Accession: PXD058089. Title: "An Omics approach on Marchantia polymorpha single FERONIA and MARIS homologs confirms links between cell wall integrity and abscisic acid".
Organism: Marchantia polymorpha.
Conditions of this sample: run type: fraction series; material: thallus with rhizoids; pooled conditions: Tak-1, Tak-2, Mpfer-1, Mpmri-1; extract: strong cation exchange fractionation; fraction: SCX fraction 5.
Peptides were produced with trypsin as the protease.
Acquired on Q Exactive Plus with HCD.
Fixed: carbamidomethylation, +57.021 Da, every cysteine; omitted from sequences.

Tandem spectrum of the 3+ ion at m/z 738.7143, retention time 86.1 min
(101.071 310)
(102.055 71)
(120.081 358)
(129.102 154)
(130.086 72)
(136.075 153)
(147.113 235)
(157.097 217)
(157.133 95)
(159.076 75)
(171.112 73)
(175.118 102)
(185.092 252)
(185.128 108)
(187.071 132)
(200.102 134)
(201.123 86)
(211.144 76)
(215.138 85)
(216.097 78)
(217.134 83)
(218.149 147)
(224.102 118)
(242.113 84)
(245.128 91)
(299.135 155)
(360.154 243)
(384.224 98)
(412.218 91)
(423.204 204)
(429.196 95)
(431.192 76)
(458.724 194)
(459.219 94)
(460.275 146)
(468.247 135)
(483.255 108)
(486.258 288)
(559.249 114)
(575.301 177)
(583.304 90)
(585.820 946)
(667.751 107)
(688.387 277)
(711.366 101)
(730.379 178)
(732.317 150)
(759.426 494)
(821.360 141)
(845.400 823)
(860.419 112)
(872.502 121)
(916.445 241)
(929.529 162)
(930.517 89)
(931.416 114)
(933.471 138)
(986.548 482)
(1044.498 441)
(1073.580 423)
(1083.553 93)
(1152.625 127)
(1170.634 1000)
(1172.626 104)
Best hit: IPTSSPFDAQPSGGLALDELAK
Conf.: strong, 95%
Alternatives: nothing close
Modifications: none
Molecular formula: C98H156N24O34
Calculated mass: 2213.1216 Da
Precursor error: -0.2 ppm
Bond coverage: 17 of 21
Protein: CRM domain-containing protein (AXG93_3017s1500, A0A176WH21)
Residues: 625-646
Organism: Marchantia polymorpha
Measured neutral mass: 2213.121 Da
Order taken from the database: I1-P2, T3-S5, E19-L20
Peak labels: 101.071: immonium Q | 102.055: immonium E | 120.081: immonium F | 129.102: y1-H2O+ | 130.086: y1-NH3+ | 147.113: y1+ | 157.097: int(SP-CO) | 157.133: int(LA-CO) | 159.076: int(DA-CO) | 171.112: int(GL) | 185.092: int(SP) | 185.128: int(LA) | 187.071: int(DA) | 200.102: int(AQ) | 201.123: y2-NH3+ | 211.144: b2+ | 217.134: int(PF-CO) | 218.149: y2+ | 224.102: int(PSG-H2O) | 242.113: int(PSG) | 245.128: int(PF) | 299.135: int(PSGG) | 360.154: int(PFD) | 412.218: int(PSGGL) | 429.196: int(ALDE) | 431.192: int(PFDA) | 460.275: y4+ | 468.247: b5-H2O+ | 483.255: int(PSGGLA) | 486.258: b5+ | 559.249: int(PFDAQ) | 575.301: y5+ | 583.304: b6+ | 585.820: y12++ | 688.387: y6+ | 730.379: b7+ | 759.426: y7+ | 845.400: b8+ | 872.502: y8+ | 916.445: b9+ | 929.529: y9+ | 986.548: y10+ | 1044.498: b10+ | 1073.580: y11+ | 1152.625: y12-H2O+ | 1170.634: y12+